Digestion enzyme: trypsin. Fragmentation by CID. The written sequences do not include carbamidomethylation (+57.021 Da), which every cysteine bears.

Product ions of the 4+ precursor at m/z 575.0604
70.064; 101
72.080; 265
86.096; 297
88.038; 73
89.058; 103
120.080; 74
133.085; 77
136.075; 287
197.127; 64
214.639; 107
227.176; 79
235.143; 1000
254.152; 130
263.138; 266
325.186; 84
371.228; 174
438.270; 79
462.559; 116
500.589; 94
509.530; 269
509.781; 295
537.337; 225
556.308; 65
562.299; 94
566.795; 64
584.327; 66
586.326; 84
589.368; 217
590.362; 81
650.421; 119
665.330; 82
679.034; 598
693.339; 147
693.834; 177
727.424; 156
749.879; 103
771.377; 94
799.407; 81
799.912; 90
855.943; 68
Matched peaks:
- 693.339: y12++
- 462.559: y12+++
- 749.879: y13++ +L
- 799.407: y14++ +V
- 855.943: y15++ +L
- 679.034: y19+++
- 263.138: b2 +YV
- 235.143: a2
- 197.127: VP internal
- 325.186: PGVA internal
- 438.270: PGVAL internal
- 537.337: PGVALV internal
- 70.064: Imm-P
- 72.080: Imm-V
- 86.096: Imm-L/I
- 120.080: Imm-F
- 136.075: Imm-Y
- 799.912: y14++ isotope
ID: YVPGVALVLGFSEAHQRNPSR, probability 90%
Chemical formula: C103H161N31O29; Calculated mass: 2296.2076 Da; Intensity explained: 59%; Backbone bonds with an ion: 5 of 20; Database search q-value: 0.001